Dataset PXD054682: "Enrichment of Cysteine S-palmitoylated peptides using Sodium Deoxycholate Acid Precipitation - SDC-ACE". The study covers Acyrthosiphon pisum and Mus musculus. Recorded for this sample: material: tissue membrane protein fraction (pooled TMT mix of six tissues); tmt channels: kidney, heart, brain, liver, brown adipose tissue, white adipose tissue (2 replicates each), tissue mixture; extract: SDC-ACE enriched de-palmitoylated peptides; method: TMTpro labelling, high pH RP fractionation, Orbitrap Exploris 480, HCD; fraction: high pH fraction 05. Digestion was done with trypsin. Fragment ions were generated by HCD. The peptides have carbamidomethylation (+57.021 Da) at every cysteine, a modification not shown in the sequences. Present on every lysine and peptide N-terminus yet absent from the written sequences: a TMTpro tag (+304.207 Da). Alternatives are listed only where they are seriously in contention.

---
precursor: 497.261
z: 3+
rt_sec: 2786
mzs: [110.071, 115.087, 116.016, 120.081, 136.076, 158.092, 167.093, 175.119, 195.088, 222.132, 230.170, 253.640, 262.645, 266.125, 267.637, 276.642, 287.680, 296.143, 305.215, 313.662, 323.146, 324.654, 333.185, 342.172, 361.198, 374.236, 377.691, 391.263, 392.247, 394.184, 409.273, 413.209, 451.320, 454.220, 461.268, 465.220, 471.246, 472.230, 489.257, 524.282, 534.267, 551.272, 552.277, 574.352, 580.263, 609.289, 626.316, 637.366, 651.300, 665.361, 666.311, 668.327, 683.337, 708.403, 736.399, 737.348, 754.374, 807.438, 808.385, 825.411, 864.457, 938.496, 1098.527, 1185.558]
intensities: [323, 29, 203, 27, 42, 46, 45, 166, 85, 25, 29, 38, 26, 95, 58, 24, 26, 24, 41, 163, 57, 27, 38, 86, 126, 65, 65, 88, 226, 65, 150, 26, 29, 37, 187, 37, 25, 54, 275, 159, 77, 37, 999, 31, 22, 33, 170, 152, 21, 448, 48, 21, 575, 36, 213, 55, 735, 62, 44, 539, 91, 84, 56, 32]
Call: SCLAAGHQWR [99%]
Molecular formula: C58[13C]7H101N19[15N]2O17S
Intensity explained: 83%
Bond coverage: 9 of 9
Observed mass: 1488.761 Da
Order taken from the database: none
Ion assignments: 175.119 [y(1)+], 361.198 [y(2)+], 489.257 [y(3)+], 626.316 [y(4)+], 313.662 [y(4)++], 683.337 [y(5)+], 342.172 [y(5)++], 754.374 [y(6)+], 377.691 [y(6)++], 825.411 [y(7)+], 413.209 [y(7)++], 938.496 [y(8)+], 1098.527 [y(9)+], 392.247 [b(1)+], 552.277 [b(2)+], 665.361 [b(3)+], 736.399 [b(4)+], 807.438 [b(5)+], 864.457 [b(6)+], 158.092 [y(1)-NH3+], 471.246 [y(3)-H2O+], 472.230 [y(3)-NH3+], 609.289 [y(4)-NH3+], 666.311 [y(5)-NH3+], 737.348 [y(6)-NH3+], 808.385 [y(7)-NH3+], 534.267 [b(2)-H2O+], 524.282 [a(2)+], 637.366 [a(3)+], 708.403 [a(4)+], 167.093 [internal-GH-CO], 195.088 [internal-GH], 266.125 [internal-HQ], 323.146 [internal-GHQ], 394.184 [internal-AGHQ], 110.071 [Imm-H], 305.215 [whole tag]